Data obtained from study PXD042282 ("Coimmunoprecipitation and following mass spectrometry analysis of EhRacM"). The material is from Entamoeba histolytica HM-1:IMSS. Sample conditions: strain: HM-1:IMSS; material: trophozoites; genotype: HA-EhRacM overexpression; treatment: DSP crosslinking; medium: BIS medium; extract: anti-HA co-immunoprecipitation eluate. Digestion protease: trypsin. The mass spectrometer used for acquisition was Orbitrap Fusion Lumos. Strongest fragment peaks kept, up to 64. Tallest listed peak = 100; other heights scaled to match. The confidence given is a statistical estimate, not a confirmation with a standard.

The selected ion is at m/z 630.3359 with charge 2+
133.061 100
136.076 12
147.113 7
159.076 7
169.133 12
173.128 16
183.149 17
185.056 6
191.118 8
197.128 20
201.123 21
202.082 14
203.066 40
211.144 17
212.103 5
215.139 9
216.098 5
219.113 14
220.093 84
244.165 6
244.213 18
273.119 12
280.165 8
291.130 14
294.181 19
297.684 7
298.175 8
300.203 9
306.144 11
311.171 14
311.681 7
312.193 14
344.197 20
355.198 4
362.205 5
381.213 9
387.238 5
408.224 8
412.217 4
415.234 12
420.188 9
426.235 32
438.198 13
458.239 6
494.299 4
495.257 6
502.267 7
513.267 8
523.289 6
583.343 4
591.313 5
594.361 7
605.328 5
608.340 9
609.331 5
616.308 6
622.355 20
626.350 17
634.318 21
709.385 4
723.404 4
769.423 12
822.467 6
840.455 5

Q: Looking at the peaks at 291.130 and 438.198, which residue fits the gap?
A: The spacing comes out at 147.068. That corresponds to phenylalanine (F), residue mass 147.068.

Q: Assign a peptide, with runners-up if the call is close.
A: ISPLTNPVFASN, probability 0.99

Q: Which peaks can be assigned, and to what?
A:
  133.061 y_1
  220.093 y_2
  203.066 y_2-17
  426.235 internal-PLTN
  201.123 b_2
  634.318 y_6
  344.197 internal-PVF
  197.128 internal-PV
  622.355 internal-PLTNPV
  294.181 internal-PLT-18
  626.350 b_6
  211.144 internal-PL
  183.149 internal-PL-28
  173.128 a_2
  219.113 internal-FA
  202.082 y_2-18
  291.130 y_3
  311.171 internal-NPV
  312.193 internal-PLT
  438.198 y_4
  169.133 internal-PV-28
  415.234 internal-PVFA
  273.119 y_3-18
  306.144 internal-FAS
  608.340 b_6-18
  215.139 internal-LT
  420.188 y_4-18
  191.118 internal-FA-28
  298.175 b_3
  280.165 b_3-18
  502.267 internal-PVFAS
  159.076 internal-AS
  822.467 b_8
  523.289 internal-PLTNP
  616.308 y_6-18
  458.239 internal-NPVF
  212.103 internal-NP
  216.098 internal-TN
  723.404 b_7
  412.217 internal-TNPV
  494.299 b_5-18